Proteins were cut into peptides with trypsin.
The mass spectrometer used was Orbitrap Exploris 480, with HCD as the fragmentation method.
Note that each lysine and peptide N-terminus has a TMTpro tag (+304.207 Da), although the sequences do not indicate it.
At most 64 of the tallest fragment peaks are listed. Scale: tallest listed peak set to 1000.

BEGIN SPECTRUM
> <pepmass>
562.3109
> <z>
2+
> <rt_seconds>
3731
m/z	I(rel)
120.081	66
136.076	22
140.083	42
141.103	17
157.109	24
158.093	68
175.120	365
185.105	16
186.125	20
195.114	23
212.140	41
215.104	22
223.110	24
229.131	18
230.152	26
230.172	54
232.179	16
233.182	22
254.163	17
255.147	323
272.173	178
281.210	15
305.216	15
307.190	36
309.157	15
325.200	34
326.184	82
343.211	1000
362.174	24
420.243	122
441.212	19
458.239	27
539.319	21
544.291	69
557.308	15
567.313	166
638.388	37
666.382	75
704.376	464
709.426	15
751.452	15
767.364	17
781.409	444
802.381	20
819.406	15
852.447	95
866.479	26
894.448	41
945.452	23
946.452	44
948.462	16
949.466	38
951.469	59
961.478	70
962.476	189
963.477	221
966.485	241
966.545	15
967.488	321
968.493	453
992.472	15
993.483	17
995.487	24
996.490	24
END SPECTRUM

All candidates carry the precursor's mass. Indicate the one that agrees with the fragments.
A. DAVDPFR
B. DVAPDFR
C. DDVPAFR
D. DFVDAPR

D

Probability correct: 0.99
Fragment matches:
m/z 120.081: Imm-F
m/z 157.109: y1-H2O
m/z 158.093: y1-NH3
m/z 175.120: y1
m/z 215.104: internal-VD
m/z 254.163: y2-H2O
m/z 255.147: y2-NH3
m/z 272.173: y2
m/z 305.216: cleaved tag
m/z 325.200: y3-H2O
m/z 326.184: y3-NH3
m/z 343.211: y3
m/z 362.174: internal-FVD
m/z 420.243: b1
m/z 441.212: y4-NH3
m/z 458.239: y4
m/z 539.319: a2
m/z 557.308: y5
m/z 567.313: b2
m/z 638.388: a3
m/z 666.382: b3
m/z 704.376: y6
m/z 781.409: b4
m/z 852.447: b5